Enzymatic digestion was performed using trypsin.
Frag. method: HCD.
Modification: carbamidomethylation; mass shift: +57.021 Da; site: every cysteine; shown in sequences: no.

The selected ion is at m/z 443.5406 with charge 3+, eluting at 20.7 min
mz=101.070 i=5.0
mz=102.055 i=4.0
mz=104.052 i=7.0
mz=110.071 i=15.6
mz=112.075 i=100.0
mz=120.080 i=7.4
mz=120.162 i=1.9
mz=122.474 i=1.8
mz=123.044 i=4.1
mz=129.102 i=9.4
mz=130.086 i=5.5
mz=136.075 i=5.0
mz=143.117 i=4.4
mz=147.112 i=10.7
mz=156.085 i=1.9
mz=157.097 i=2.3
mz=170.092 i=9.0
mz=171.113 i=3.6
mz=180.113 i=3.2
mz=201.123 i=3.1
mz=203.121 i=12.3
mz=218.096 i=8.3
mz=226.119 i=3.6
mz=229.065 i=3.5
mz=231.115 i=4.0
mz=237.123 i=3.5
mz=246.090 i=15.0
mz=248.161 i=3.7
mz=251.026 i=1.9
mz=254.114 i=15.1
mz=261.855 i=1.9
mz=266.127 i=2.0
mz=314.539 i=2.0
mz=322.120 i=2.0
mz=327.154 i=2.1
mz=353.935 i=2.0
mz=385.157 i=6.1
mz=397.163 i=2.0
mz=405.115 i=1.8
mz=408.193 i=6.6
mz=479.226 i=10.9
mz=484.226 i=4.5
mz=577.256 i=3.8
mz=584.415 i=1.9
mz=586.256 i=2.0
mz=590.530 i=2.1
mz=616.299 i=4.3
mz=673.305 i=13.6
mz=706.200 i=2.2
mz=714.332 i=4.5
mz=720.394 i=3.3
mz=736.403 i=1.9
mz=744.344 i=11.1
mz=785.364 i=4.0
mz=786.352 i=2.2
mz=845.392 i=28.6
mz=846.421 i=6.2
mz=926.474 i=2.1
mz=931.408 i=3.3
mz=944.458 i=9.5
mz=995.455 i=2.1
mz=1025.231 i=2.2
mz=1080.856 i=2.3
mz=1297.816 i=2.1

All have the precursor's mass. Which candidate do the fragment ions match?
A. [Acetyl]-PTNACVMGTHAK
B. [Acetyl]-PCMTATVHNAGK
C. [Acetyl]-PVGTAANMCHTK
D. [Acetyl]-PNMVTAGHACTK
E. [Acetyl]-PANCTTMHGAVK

(D)

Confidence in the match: secure
Fragment annotation: immonium M 104.052; immonium H 110.071; a1 112.075; y1-H2O 129.102; y1-NH3 130.086; y1 147.112; int. VT 201.123; int. NM-CO 218.096; a2 226.119; y4-H2O++ 231.115; int. NM 246.090; y2 248.161; b2 254.114; int. AGH 266.127; b3 385.157; y3 408.193; y4 479.226; b4 484.226; y5 616.299; y6 673.305; y7 744.344; y8 845.392; y9 944.458